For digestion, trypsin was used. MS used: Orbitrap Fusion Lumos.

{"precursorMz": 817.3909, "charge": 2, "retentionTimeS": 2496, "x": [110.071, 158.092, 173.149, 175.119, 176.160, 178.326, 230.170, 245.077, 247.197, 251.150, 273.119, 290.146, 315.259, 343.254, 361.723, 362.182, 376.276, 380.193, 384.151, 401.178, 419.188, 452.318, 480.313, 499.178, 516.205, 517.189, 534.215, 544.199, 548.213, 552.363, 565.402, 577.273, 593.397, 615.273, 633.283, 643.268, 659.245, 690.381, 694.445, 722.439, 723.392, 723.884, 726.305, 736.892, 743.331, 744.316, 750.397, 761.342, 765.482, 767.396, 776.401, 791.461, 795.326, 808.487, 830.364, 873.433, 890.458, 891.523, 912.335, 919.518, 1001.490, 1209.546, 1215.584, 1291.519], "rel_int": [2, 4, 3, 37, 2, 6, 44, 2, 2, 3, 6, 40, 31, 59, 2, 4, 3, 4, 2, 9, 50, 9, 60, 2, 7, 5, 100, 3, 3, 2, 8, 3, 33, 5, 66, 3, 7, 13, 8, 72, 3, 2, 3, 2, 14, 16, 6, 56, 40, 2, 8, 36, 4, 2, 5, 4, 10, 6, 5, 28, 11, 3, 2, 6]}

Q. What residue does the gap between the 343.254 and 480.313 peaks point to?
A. Spacing 137.059 -> histidine (H), residue mass 137.059.

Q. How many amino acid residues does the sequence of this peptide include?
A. Length: 11 residues.

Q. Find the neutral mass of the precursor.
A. 1632.767 Da, found by subtracting 1.00728 from the m/z and multiplying the difference by 2.

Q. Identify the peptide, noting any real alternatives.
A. [+229.1629]-IHLEC[+47.9847]QVDEDR (prob. 0.90)

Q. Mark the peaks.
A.
- 110.071: Imm-H
- 158.092: y1-NH3
- 175.119: y1
- 230.170: tag ion
- 245.077: internal DE
- 251.150: internal HL
- 273.119: y2-NH3
- 290.146: y2
- 315.259: a1
- 343.254: b1
- 362.182: internal HLE-H2O
- 380.193: internal HLE
- 401.178: y3-H2O
- 419.188: y3
- 452.318: a2
- 480.313: b2
- 516.205: y4-H2O
- 517.189: y4-NH3
- 534.215: y4
- 565.402: a3
- 593.397: b3
- 615.273: y5-H2O
- 633.283: y5
- 694.445: a4
- 722.439: b4
- 743.331: y6-H2O
- 744.316: y6-NH3
- 761.342: y6
- 873.433: b5
- 912.335: y7
- 1001.490: b6
- 1215.584: b8
- 1291.519: y10

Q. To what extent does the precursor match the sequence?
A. +3.4 ppm, based on a calculated m/z of 817.3881.

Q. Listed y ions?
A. y1, y2, y3, y4, y5, y6, y7 and y10.